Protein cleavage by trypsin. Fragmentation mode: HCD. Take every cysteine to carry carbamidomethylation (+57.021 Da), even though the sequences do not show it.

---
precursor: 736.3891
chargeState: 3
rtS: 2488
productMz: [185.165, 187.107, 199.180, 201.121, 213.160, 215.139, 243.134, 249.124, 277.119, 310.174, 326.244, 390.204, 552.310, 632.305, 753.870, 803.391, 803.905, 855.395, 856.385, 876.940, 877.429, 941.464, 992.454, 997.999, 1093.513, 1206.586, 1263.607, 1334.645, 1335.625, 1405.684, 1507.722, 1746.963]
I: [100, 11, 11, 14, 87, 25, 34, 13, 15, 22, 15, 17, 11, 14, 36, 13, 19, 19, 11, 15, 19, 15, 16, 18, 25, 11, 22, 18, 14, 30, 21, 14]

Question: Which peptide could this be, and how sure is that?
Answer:
1. VLLEFVTAAGITHGMDELYK, 99%

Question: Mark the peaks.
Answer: [(185.165, "a2+"), (213.160, "b2+"), (215.139, "int IT"), (243.134, "int LE"), (249.124, "int EF-CO"), (277.119, "int EF"), (310.174, "y2+"), (326.244, "b3+"), (390.204, "int LEF"), (552.310, "y4+"), (632.305, "y11++"), (753.870, "y14++"), (803.391, "y15++"), (855.395, "y7+"), (876.940, "y16++"), (941.464, "y17++"), (992.454, "y8+"), (997.999, "y18++"), (1093.513, "y9+"), (1206.586, "y10+"), (1263.607, "y11+"), (1334.645, "y12+"), (1405.684, "y13+")]

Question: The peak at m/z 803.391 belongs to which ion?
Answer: The identity of the m/z 803.391 peak is y15++: the last 15 residues (VTAAGITHGMDELYK), charge 2+.

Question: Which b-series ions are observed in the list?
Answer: b2 and b3.

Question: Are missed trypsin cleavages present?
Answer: It has none.

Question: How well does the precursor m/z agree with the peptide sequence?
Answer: Taking 736.3854 as the calculated m/z, the error equals +5.0 ppm.